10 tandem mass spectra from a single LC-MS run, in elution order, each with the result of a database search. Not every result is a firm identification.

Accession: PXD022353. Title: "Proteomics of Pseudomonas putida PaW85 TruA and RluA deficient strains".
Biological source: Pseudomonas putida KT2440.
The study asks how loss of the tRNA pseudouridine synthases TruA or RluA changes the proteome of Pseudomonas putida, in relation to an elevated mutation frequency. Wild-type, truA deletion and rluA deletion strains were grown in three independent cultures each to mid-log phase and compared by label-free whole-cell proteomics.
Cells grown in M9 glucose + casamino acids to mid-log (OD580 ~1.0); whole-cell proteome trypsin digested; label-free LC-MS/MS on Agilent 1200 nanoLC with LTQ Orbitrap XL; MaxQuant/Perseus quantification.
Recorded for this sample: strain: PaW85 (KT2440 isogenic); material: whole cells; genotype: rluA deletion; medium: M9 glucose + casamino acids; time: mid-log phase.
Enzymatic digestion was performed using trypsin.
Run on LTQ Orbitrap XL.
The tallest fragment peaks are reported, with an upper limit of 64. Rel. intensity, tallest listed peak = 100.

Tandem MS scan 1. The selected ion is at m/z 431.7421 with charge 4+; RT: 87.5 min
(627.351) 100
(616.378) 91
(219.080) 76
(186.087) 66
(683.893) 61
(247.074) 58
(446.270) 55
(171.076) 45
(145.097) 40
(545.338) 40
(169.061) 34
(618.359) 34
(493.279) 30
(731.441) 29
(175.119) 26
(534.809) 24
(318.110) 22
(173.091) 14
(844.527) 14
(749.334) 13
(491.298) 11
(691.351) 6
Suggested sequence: ATGQLGQSHLLSQ[+0.9840]VKR
Assignment confidence: highly likely, 95%
Modified residues: deamidation on Q13 | Elemental formula: C73H126N24O24 | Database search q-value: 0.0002 | Neutral mass: 1722.939 Da | Order taken from the database: A1-T2, G3-Q4, G6-Q7, S12-K15
What each peak is: 145.097: a(2), 173.091: b(2), 175.119: y(1), 491.298: y(8)²⁺, 534.809: y(9)²⁺, 618.359: y(5), 627.351: y(11)²⁺, 683.893: y(12)²⁺, 731.441: y(6), 844.527: y(7)

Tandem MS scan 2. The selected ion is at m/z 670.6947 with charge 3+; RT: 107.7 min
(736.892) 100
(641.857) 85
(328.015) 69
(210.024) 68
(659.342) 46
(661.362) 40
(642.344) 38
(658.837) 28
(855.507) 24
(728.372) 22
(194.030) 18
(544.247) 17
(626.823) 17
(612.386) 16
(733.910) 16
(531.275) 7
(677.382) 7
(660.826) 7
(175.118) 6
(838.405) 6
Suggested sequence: GYSHVLAPATTN[+0.9840]GKNILPR
Assignment confidence: more likely than not, 65%
Neutral mass: 2009.062 Da
What each peak is: 175.118: y(1), 544.247: b(5), 612.386: y(5), 641.857: y(12)²⁺, 677.382: y(13)²⁺, 728.372: b(7), 733.910: y(14)²⁺

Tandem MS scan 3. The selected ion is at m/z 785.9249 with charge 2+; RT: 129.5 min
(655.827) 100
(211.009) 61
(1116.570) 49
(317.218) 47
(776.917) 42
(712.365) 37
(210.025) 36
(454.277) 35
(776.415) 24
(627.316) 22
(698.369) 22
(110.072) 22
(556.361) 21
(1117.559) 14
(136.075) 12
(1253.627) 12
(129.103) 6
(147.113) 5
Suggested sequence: RAELEVFAAEHGLK as its M+1 isotope
Assignment confidence: highly likely, 90%
Modified residues: none | Elemental formula: C70H112N20O21 | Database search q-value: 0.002 | Neutral mass: 1569.835 Da (M+1 peak) | Order taken from the database: R1-E10
What each peak is: 110.072: H immonium, 129.103: y(1)-H2O, 147.113: y(1), 317.218: y(3), 454.277: y(4), 627.316: b(11)²⁺, 655.827: b(12)²⁺, 712.365: b(13)²⁺, 776.415: precursor-H2O²⁺, 776.917: precursor-H2O²⁺ M+1, 1116.570: b(10), 1253.627: b(11)

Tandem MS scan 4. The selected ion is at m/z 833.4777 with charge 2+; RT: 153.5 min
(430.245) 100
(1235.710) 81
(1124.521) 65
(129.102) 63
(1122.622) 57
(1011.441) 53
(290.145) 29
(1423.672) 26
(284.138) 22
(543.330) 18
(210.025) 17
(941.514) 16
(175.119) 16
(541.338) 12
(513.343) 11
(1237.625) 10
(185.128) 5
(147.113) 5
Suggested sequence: IAVSAIRNPAELPWK as its M+1 isotope
Assignment confidence: highly likely, 90%
Modified residues: none | Elemental formula: C77H125N21O20 | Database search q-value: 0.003 | Neutral mass: 1664.941 Da (M+1 peak) | Order taken from the database: I1-A2, V3-E11, P13-W14
What each peak is: 129.102: y(1)-H2O, 147.113: y(1), 185.128: b(2), 284.138: PW internal, 430.245: y(3), 543.330: y(4), 1122.622: b(11), 1235.710: b(12)

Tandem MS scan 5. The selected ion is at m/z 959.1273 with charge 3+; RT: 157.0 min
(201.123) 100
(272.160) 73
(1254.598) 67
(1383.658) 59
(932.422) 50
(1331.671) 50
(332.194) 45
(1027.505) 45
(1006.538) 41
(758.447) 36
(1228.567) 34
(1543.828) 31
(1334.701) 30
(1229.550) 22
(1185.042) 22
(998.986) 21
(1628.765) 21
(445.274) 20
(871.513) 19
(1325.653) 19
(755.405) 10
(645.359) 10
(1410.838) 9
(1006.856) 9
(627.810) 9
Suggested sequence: SIAFSGEEGPATVGVM[+15.9949]APGEYEFGTAKR as its M+1 isotope
Assignment confidence: highly likely, 90%
Modified residues: oxidation on M16 | Elemental formula: C126H192N32O43S | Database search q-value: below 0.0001 | Neutral mass: 2874.360 Da (M+1 peak) | Order taken from the database: S1-I2, G6-E8, P10-V13, G14-M16, P18-R28
What each peak is: 201.123: b(2), 272.160: b(3), 332.194: IAF internal, 627.810: y(11)²⁺, 998.986: y(19)²⁺, 1027.505: y(20)²⁺, 1185.042: y(23)²⁺, 1228.567: y(24)²⁺, 1254.598: y(11), 1325.653: y(12), 1628.765: y(15)

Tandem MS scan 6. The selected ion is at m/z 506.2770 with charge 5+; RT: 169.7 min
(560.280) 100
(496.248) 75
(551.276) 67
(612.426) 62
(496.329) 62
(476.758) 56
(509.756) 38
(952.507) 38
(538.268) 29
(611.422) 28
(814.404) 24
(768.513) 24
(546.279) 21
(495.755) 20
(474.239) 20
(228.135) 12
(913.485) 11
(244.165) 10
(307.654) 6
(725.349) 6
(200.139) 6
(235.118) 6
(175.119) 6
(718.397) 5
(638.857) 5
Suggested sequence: ERRGDYLGATIQVIPHITDEIK as its M+3 isotope
Assignment confidence: highly likely, 90%
Modified residues: none | Elemental formula: C111H182N32O35 | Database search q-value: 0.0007 | Neutral mass: 2526.349 Da (M+3 peak) | Order taken from the database: E1-D5, Y6-G8, I11-I14, P15-H16, I17-K22
What each peak is: 200.139: QV-CO internal, 228.135: QV internal, 235.118: PH internal, 307.654: b(5)²⁺, 474.239: b(8)²⁺, 476.758: y(8)²⁺, 509.756: b(9)²⁺, 551.276: b(10)-H2O²⁺, 560.280: b(10)²⁺, 718.397: y(6), 952.507: y(8)

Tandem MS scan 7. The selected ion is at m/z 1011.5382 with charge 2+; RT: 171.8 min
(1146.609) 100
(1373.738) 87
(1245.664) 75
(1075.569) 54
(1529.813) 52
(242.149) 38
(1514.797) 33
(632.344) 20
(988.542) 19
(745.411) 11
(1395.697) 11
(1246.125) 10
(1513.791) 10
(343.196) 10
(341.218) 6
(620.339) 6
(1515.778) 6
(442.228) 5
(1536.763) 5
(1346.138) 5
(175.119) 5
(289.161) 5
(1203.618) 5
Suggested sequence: YGISAGVQVASGSVITEINR as its M+1 isotope
Assignment confidence: almost certain, 99%
Modified residues: none | Elemental formula: C87H145N25O30 | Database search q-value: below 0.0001 | Neutral mass: 2021.062 Da (M+1 peak) | Order taken from the database: Y1-A5, G6-V7, G12-V14, T16-I18
What each peak is: 175.119: y(1), 289.161: y(2), 632.344: y(5), 745.411: y(6), 988.542: y(9), 1075.569: y(10), 1146.609: y(11), 1245.664: y(12), 1373.738: y(13), 1529.813: y(15)

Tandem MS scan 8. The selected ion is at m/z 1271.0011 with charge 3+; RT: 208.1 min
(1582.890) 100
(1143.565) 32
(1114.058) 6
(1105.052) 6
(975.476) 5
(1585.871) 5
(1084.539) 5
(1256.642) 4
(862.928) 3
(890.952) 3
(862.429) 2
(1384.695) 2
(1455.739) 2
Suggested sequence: SLAFSVPTGNFGDIFAGYLARNMGLPISQLIVATNR
Assignment confidence: less likely, 25%
Runners-up: MIEQAWLLASIEYGVGQVRSAHLLQALLDDAELR as its M+2 isotope (less likely, 5%); MIEQAWLLASIEYGVGQVRSAHLLQ[+0.9840]ALLDDAELR as its M+1 isotope (less likely, 5%); MIEQAWLLASIEYGVGQ[+0.9840]VRSAHLLQALLDDAELR as its M+1 isotope (less likely, 5%)
Neutral mass: 3809.981 Da
What each peak is (best match): 1084.539: b(21)-NH3²⁺

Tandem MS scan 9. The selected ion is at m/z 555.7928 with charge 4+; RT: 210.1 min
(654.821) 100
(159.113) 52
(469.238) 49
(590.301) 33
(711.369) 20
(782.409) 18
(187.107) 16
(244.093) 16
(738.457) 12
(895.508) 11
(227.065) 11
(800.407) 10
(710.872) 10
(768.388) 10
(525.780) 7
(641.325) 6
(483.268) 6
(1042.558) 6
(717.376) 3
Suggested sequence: SVVGVGTGSTANFFIDALAQHK as its M+1 isotope
Assignment confidence: highly likely, 90%
Modified residues: none | Elemental formula: C99H155N27O31 | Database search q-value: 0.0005 | Neutral mass: 2219.142 Da (M+1 peak) | Order taken from the database: V3-F13, D16-L18, A19-K22
What each peak is: 159.113: a(2), 187.107: b(2), 483.268: y(4), 711.369: y(21)³⁺, 782.409: y(7), 895.508: y(8), 1042.558: y(9)

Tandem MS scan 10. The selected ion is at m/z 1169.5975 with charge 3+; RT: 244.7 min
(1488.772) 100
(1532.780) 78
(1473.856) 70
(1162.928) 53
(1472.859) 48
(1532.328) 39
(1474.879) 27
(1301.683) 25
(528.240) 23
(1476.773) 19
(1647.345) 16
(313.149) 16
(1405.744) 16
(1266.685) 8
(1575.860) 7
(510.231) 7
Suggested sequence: PNTQSPYVAFAM[+15.9949]LLSSN[+0.9840]GHPVTPAELHGLLIGR as its M+2 isotope
Assignment confidence: about even, 55%
Neutral mass: 3505.771 Da (M+2 peak)
What each peak is: 313.149: b(3), 510.231: b(5)-H2O, 528.240: b(5), 1162.928: precursor-H2O³⁺, 1472.859: y(14), 1473.856: y(14) M+1, 1532.780: y(29)²⁺, 1647.345: y(31)²⁺